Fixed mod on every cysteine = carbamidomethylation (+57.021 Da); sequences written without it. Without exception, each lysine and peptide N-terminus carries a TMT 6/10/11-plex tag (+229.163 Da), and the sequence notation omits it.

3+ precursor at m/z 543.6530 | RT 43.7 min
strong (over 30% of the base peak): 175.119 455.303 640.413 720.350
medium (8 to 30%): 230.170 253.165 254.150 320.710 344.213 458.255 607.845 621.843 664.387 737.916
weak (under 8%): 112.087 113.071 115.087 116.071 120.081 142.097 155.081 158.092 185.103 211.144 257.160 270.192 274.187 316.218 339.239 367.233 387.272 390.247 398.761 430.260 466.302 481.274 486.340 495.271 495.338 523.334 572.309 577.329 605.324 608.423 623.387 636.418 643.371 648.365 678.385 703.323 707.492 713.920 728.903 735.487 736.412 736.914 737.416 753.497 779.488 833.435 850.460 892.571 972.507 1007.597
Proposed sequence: NNFDLRPGVIVR (firm)
Modified residues: only the fixed ones
Molecular formula: C70[13C]4H122N21[15N]O19
Calculated monoisotopic mass: 1627.9361 Da
Mass error: +0.6 ppm
Share of listed intensity explained: 76%
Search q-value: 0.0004
Assigned peaks: {"455.303": "y8^2+", "720.350": "b4", "640.413": "y6", "175.119": "y1", "458.255": "b2", "320.710": "y6^2+", "621.843": "b9^2+", "230.170": "tag ion", "254.150": "int(PGV)", "344.213": "b1", "270.192": "int(LR)", "605.324": "b3", "120.081": "F immonium", "158.092": "y1-NH3", "703.323": "b4-NH3", "112.087": "R-NH3 immonium", "577.329": "a3", "678.385": "b10^2+", "257.160": "y2-NH3", "495.271": "b6^2+", "367.233": "int(PGVI)", "390.247": "y7-NH3^2+", "155.081": "int(PG)", "779.488": "y7-NH3", "387.272": "y3", "833.435": "b5", "398.761": "y7^2+", "572.309": "b8^2+", "430.260": "a2", "623.387": "y6-NH3", "892.571": "y8-NH3", "972.507": "b6-NH3", "274.187": "y2", "1007.597": "y9-NH3", "316.218": "a1", "466.302": "int(PGVIV)", "486.340": "y4", "643.371": "y11^2+"}

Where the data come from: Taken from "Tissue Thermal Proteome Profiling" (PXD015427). In terms of species, the sample is from Rattus norvegicus. Proteins were cut into peptides with trypsin. Peptides were fragmented with HCD and the spectra were recorded on Q Exactive.